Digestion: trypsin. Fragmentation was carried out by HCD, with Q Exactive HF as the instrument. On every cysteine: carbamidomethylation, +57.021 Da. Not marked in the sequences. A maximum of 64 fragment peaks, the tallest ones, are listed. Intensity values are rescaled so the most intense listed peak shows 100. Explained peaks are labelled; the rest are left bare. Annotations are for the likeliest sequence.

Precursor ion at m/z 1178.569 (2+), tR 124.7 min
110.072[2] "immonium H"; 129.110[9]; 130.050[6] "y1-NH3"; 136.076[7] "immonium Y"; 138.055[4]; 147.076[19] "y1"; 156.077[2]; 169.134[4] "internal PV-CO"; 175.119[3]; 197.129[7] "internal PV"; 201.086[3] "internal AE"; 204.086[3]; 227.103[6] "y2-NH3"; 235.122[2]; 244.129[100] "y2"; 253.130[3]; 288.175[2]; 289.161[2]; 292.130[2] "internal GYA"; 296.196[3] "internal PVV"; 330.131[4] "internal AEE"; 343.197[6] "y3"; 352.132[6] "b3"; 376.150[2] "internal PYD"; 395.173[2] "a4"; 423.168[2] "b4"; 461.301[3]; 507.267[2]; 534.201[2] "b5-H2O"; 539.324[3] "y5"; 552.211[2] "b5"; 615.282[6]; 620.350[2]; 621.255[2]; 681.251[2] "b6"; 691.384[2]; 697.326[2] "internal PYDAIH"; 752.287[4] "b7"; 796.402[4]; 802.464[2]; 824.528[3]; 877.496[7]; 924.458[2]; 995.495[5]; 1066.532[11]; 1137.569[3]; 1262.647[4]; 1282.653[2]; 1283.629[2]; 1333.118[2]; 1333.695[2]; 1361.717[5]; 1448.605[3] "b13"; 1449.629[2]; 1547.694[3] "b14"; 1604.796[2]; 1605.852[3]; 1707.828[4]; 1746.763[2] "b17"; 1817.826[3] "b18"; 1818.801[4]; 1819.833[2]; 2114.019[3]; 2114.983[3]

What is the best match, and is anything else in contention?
{"MGYAEEAPYDAIHVGAAAPVVPQ": "secure"}

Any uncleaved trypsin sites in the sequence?
None were missed.

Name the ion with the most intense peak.
It is y2 at m/z 244.129: the last 2 residues (PQ), charge 1+.

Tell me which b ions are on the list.
b3, b4, b5, b6, b7, b13, b14, b17 and b18.